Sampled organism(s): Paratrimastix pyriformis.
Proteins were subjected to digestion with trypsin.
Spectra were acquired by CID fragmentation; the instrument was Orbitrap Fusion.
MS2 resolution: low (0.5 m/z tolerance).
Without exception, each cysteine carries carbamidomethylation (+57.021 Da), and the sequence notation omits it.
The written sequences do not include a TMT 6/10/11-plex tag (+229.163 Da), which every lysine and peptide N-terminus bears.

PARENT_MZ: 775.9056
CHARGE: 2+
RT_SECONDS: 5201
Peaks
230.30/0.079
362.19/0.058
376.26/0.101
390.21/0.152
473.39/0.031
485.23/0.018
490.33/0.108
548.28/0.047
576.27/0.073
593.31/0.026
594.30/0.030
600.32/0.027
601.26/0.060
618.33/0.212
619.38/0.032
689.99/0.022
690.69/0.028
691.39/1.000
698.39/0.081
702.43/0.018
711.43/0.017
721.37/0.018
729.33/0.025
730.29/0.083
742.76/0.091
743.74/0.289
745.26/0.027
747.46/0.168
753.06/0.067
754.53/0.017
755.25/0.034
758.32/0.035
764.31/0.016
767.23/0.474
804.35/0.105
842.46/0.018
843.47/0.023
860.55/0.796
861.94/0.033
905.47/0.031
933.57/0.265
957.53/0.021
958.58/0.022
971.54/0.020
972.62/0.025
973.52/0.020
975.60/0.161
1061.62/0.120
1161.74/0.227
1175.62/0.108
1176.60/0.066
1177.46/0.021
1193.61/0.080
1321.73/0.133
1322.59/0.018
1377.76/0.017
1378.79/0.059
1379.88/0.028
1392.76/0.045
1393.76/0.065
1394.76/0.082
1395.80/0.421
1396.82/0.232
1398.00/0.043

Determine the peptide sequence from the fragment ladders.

The neutral mass is 1549.797 Da for the 2+ precursor at m/z 775.9056.

Start at 19.018 (water plus a proton) and follow the y series from the C-terminus:
y1 376.26: +357.24 = K(+229.16)
y2 490.33: +114.07 = N
y3 618.33: +128.00 = Q
y4 747.46: +129.13 = E
y5 860.55: +113.09 = L/I
y6 975.60: +115.05 = D
y7 1161.74: +186.14 = W
Interval from the last y ion to the full peptide (MH+): 389.06 = C(+57.02) with the terminal +229.16

We read the b series from the N-terminus, starting from a proton (1.007):
b1 390.21: +389.20 = C(+57.02) with the terminal +229.16
b2 576.27: +186.06 = W
b3 691.39: +115.12 = D
b4 804.35: +112.96 = L/I
b5 933.57: +129.22 = E
b6 1061.62: +128.05 = Q
b7 1175.62: +114.00 = N
The last b ion falls 357.17 short of MH+ minus water, which corresponds to K(+229.16)

We match the spectrum to CWDLEQNK, calculated mass 1549.796 Da. These steps cannot tell L from I.

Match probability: 99%
Annotation: {"362.19": "a1+", "376.26": "y1+", "390.21": "b1+", "473.39": "y2-NH3+", "490.33": "y2+", "548.28": "a2+", "576.27": "b2+", "600.32": "y3-H2O+", "618.33": "y3+", "619.38": "y3+ 13C", "691.39": "b3+", "747.46": "y4+", "767.23": "parent-H2O++", "804.35": "b4+", "843.47": "y5-NH3+", "860.55": "y5+", "905.47": "a5+", "933.57": "b5+", "957.53": "y6-H2O+", "958.58": "y6-NH3+", "975.60": "y6+", "1061.62": "b6+", "1161.74": "y7+", "1175.62": "b7+", "1176.60": "b7+ 13C"}